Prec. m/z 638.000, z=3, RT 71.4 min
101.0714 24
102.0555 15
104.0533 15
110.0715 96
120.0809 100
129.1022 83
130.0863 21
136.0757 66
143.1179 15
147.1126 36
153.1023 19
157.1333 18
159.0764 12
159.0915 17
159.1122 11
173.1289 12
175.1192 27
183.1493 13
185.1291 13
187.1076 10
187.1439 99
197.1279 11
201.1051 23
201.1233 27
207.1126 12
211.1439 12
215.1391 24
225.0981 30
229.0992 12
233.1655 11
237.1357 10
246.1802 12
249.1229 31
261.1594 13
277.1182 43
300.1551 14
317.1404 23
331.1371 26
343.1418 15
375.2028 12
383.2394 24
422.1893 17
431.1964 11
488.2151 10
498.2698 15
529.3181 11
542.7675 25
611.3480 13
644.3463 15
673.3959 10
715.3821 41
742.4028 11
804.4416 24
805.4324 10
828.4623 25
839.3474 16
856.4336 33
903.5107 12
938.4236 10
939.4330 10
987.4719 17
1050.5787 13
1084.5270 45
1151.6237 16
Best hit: KVAMVN[Deamidated]AIPMNMLDHVK (confidence 0.98)
Intensity explained: 39%
Backbone bonds with an ion: 12 of 16
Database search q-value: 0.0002
Organism: Drosophila melanogaster
Annotated peaks:
101.0714 24 ?
102.0555 15 ?
104.0533 15 imm M
110.0715 96 imm H
120.0809 100 ?
129.1022 83 y1-H2O
130.0863 21 y1-NH3
136.0757 66 ?
143.1179 15 ?
147.1126 36 y1
153.1023 19 ?
157.1333 18 ?
159.0764 12 ?
159.0915 17 ?
159.1122 11 ?
173.1289 12 ?
175.1192 27 ?
183.1493 13 ?
185.1291 13 ?
187.1076 10 ?
187.1439 99 ?
197.1279 11 ?
201.1051 23 ?
201.1233 27 ?
207.1126 12 b4-NH3++
211.1439 12 b2-NH3
215.1391 24 ?
225.0981 30 ?
229.0992 12 ?
233.1655 11 ?
237.1357 10 ?
246.1802 12 y2
249.1229 31 ?
261.1594 13 ?
277.1182 43 ?
300.1551 14 int(N[Deamidated]AI)
317.1404 23 ?
331.1371 26 ?
343.1418 15 int(PMN)
375.2028 12 ?
383.2394 24 y3
422.1893 17 ?
431.1964 11 ?
488.2151 10 ?
498.2698 15 y4
529.3181 11 b5
542.7675 25 y9++
611.3480 13 y5
644.3463 15 b6
673.3959 10 ?
715.3821 41 b7
742.4028 11 y6
804.4416 24 ?
805.4324 10 ?
828.4623 25 b8
839.3474 16 ?
856.4336 33 y7
903.5107 12 ?
938.4236 10 ?
939.4330 10 ?
987.4719 17 y8
1050.5787 13 ?
1084.5270 45 y9
1151.6237 16 ?

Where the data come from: The sample was obtained from Drosophila melanogaster. Proteins were proteolysed with trypsin. Fragmentation: HCD; instrument: Q Exactive.